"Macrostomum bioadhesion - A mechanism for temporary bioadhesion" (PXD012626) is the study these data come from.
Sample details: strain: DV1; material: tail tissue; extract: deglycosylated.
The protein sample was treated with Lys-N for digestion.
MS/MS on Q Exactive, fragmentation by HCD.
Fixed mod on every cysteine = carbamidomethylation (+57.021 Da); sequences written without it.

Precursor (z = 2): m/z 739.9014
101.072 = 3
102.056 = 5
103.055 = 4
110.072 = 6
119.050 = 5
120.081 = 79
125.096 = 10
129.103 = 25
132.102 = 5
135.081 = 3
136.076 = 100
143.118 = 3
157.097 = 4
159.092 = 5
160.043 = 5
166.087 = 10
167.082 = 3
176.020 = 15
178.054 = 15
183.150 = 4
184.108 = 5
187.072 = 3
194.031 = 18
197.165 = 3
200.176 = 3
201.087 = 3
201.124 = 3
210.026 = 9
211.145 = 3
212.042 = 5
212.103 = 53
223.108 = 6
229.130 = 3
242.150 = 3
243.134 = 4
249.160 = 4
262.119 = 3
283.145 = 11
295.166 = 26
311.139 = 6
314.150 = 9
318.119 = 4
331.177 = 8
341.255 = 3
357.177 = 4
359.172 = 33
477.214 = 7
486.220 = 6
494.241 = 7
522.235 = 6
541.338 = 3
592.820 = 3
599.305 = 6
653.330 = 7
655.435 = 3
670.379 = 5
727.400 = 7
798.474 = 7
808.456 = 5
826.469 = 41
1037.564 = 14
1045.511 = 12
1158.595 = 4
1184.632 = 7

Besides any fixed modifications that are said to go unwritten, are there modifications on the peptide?
No modification to report.

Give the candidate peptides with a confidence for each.
KVIEAEGVPNFYI
Confidence: 0.99

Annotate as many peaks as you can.
y1 at 132.102 | y2 at 295.166 | y5 at 653.330 | b3 at 341.255 | b5 at 541.338 | b6 at 670.379 | b7 at 727.400 | b8 at 826.469 | b10 at 1037.564 | b11 at 1184.632 | b11^2 at 592.820 | b2-NH3 at 211.145 | b8-H2O at 808.456 | a2 at 200.176 | a8 at 798.474 | GV-CO internal at 129.103 | GV internal at 157.097 | PN-CO internal at 184.108 | EG internal at 187.072 | EA internal at 201.087 | PN internal at 212.103 | IE internal at 243.134 | NF internal at 262.119 | FY-CO internal at 283.145 | FY internal at 311.139 | AEGV internal at 357.177 | PNF internal at 359.172 | PNFY internal at 522.235 | imm. E at 102.056 | imm. F at 120.081 | imm. Y at 136.076